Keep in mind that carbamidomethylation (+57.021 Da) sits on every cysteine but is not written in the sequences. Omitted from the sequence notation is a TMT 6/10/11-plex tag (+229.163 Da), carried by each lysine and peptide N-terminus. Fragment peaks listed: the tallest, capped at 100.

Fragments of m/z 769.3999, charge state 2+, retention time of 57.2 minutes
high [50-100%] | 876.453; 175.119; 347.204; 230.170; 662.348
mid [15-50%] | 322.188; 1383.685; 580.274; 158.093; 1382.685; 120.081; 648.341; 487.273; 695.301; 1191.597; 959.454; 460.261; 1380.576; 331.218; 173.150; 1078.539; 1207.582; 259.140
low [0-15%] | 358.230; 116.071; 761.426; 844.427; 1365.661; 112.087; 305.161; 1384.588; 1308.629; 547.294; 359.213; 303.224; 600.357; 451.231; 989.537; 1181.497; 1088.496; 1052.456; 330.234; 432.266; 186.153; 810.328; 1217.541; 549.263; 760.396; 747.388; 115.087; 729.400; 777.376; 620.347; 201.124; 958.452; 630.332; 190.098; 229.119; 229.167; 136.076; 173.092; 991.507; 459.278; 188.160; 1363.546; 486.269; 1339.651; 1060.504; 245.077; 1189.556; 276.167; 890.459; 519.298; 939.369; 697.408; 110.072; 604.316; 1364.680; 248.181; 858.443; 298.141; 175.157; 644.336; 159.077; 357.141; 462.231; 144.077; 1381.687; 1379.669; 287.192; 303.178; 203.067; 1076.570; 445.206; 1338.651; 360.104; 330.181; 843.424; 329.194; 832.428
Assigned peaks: y1+ +R (175.119); y2+ +T (276.167); y3+ +A (347.204); y4+ +D (462.231); y5+ +S (549.263); y6+ +I (662.348); y7+ +D (777.376); y8+ +L (890.459); y9+ +T (991.507); y10+ +S (1078.539); y11+ +E (1207.582); b1+ +T (331.218); b2+ +E (460.261); b3+ +S (547.294); b4+ +T (648.341); b5+ +L (761.426); b6+ +D (876.453); b7+ +I (989.537); b8+ +S (1076.570); b9+ +D (1191.597); y1-NH3+ (158.093); y2-NH3+ (259.140); y3-H2O+ (329.194); y3-NH3+ (330.181); y4-NH3+ (445.206); y6-H2O+ (644.336); b4-H2O+ (630.332); b6-H2O+ (858.443); a1+ (303.224); a2+ (432.266); a3+ (519.298); a4+ (620.347); prec-H2O++ (760.396); internal AT (173.092); internal IS (201.124); internal SD (203.067); internal LD (229.119); imm(R-NH3) (112.087); intact tag (230.170)
First choice: TESTLDISDATR - almost certain, 99%
Theoretical neutral mass: 1536.7834 Da
Error: +1.2 ppm
Share of listed intensity explained: 54%
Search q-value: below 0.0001
From protein: Protein downstream neighbor of son homolog (hd, Q9VNA8)
Location: 192-203
Stretches of unproven order: none

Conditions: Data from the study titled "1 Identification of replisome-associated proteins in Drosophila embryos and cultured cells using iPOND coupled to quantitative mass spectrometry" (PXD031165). The analysed material came from Drosophila melanogaster. iPOND (isolation of proteins on nascent DNA) coupled to TMT quantitative proteomics was used to identify replication fork-associated proteins in post-MZT Drosophila embryos and cultured S2 cells. EdU pulse-labelled samples were compared with thymidine chase controls across biological replicates multiplexed in one TMT experiment per system. Conditions of this sample: extract: iPOND streptavidin pull-down of EdU-labelled nascent chromatin; multiplexed conditions: EdU pulse and thymidine chase replicates. The proteins were cleaved with trypsin. Peptides were fragmented with HCD.